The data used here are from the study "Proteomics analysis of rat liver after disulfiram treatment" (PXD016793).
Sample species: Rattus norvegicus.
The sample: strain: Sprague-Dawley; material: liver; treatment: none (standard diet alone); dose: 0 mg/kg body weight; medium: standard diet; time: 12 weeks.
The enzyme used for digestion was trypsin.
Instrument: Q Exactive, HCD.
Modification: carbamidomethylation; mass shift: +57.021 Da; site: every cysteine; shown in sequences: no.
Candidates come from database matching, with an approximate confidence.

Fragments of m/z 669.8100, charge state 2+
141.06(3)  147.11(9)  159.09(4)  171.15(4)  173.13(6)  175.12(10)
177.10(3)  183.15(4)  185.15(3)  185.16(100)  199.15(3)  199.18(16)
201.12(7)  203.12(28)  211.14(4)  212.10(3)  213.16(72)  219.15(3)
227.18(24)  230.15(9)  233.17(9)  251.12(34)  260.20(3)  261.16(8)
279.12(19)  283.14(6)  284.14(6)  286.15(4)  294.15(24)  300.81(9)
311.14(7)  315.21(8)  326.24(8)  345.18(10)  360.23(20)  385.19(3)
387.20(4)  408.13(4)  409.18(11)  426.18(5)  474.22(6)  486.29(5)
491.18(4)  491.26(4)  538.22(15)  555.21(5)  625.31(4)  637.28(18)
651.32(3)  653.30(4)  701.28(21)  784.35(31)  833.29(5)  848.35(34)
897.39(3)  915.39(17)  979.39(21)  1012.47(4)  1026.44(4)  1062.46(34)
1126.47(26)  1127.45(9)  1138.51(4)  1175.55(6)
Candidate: VLFMFYEDM(+15.99)K
How sure: 0.99
Close rivals: none
Modifications: oxidation on M9
Elemental formula: C63H91N11O17S2
Monoisotopic mass: 1337.6036 Da
Precursor error: +1.4 ppm
Matched intensity: 72%
Bonds covered: 8 of 9
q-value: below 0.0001
Measured neutral mass: 1337.605 Da
Stretches of unproven order: V1-L2
What each peak is:
* 147.11 = y1+
* 185.16 = a2+
* 213.16 = b2+
* 230.15 = y2-CH4SO+
* 233.17 = LF-CO internal
* 251.12 = FM-CO internal
* 261.16 = LF internal
* 279.12 = FM internal
* 283.14 = FY-CO internal
* 294.15 = y2+
* 311.14 = FY internal
* 345.18 = y3-CH4SO+
* 360.23 = b3+
* 409.18 = y3+
* 426.18 = FMF internal
* 474.22 = y4-CH4SO+
* 491.26 = b4+
* 538.22 = y4+
* 555.21 = FYED internal
* 637.28 = y5-CH4SO+
* 701.28 = y5+
* 784.35 = y6-CH4SO+
* 848.35 = y6+
* 915.39 = y7-CH4SO+
* 979.39 = y7+
* 1062.46 = y8-CH4SO+
* 1126.47 = y8+
* 1175.55 = y9-CH4SO+